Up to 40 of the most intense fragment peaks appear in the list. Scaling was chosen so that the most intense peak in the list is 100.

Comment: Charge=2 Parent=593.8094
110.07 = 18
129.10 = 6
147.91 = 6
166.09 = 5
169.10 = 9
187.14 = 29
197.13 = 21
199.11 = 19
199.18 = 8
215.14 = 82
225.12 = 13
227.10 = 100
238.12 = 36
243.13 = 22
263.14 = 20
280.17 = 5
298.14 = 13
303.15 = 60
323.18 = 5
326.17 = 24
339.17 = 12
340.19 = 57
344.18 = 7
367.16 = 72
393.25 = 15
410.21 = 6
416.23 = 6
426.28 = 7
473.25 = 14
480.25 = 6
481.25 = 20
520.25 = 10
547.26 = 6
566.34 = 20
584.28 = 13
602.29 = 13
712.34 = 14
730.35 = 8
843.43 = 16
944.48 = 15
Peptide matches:
* ELTLQEGLHF [99%]
PTMs: none | Calculated monoisotopic mass: 1185.6030 Da | Mass error: +1.1 ppm | Cleavages seen: 8 of 9 | Neutral mass: 1185.604 Da
Explained peaks: a2 215.14 | y2 303.15 | b3-H2O 326.17 | b2 243.13 | imm(H) 110.07 | y7 843.43 | y8 944.48 | y4 473.25 | y6-H2O 712.34 | y5 602.29 | b2-H2O 225.12 | y5-H2O 584.28 | y6 730.35 | b3 344.18 | y3 416.23 | y1 166.09

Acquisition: The sample derives from Caenorhabditis elegans. The sample: strain: syp-4::ha(ie29); gfp::cosa-1(meIs8); genotype: HA-tagged SYP-4, GFP-tagged COSA-1; material: meiotic nuclei from germline; time: young adult (48 hours after L1); medium: peptone-enriched nematode growth medium with E. coli OP50; treatment: bait: anti-HA antibody (SYP-4::HA); extract: anti-HA immunoprecipitation, in-gel digestion. Proteins were digested with chymotrypsin.